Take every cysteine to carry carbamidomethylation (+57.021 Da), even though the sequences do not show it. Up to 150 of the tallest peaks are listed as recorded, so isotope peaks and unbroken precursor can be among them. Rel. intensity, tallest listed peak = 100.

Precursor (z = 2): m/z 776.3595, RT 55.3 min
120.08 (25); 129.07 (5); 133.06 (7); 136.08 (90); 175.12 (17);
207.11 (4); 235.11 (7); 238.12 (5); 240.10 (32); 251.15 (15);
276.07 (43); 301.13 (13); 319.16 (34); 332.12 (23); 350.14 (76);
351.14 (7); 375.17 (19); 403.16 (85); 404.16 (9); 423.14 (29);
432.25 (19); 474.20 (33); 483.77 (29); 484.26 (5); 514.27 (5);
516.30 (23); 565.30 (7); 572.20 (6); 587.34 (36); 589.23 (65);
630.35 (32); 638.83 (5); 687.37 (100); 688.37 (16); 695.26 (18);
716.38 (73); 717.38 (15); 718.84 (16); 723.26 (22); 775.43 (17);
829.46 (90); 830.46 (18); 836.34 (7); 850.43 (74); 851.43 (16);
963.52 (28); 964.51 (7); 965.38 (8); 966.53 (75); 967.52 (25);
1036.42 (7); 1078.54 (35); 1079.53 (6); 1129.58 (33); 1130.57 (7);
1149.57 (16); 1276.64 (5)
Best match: DCFYHLEAPIMR
Reliability: 99%
Modifications: only the fixed ones | Chemical formula: C69H102N18O19S2 | Calculated monoisotopic mass: 1550.7010 Da | Error: +2.2 ppm | Bonds covered: 9 of 11 | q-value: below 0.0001 | Protein: 3-methyl-2-oxobutanoate dehydrogenase (2-methylpropanoyl-transferring) (BruAb2_0699, Q577S8) | Protein positions: 293-304 | Taxon: Brucella abortus | Residues the ladder does not order: P9-M11
Matched peaks:
175.12: y_1
516.30: y_4
587.34: y_5
716.38: y_6
829.46: y_7
966.53: y_8
483.77: y_8(2+)
1129.58: y_9
565.30: y_9(2+)
1276.64: y_10
638.83: y_10(2+)
718.84: y_11(2+)
276.07: b_2
423.14: b_3
723.26: b_5
836.34: b_6
965.38: b_7
1036.42: b_8
695.26: a_5
251.15: internal HL
301.13: internal YH
120.08: imm. F
136.08: imm. Y
717.38: y_6+i
830.46: y_7+i
967.52: y_8+i

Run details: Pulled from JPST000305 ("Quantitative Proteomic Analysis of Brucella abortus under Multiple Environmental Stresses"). Species sampled: Brucella abortus. Experimental condition: strain: 104-M; material: cells. Digest: trypsin. What were the spectra measured on? Q Exactive.